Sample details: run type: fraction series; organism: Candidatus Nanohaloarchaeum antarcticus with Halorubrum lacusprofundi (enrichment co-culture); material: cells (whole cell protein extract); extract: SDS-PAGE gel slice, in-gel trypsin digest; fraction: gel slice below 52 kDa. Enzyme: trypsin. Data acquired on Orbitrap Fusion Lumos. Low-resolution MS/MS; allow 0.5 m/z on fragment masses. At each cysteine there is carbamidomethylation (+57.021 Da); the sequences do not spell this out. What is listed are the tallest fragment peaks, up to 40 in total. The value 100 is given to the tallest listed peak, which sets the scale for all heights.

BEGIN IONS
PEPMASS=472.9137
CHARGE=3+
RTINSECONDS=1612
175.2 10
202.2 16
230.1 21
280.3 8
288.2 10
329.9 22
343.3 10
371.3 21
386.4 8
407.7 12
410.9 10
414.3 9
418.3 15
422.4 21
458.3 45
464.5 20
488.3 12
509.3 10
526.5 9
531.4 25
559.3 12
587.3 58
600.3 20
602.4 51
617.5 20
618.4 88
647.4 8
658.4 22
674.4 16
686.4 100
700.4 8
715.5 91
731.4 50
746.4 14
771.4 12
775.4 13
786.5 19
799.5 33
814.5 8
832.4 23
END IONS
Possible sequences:
1. SERDVVLCSPVR - very high, 99%
Modifications: only the fixed ones
Formula: C58H101N19O20S
Cleavages seen: 7 of 11
Neutral mass: 1415.719 Da
Residues the ladder does not order: S1-D4, P10-V11
Assignments: 686.4 (b6) | 618.4 (y5) | 587.3 (b5) | 731.4 (y6) | 458.3 (y4) | 799.5 (b7) | 371.3 (y3) | 600.3 (y5-H2O) | 559.3 (a5) | 488.3 (b4) | 175.2 (y1)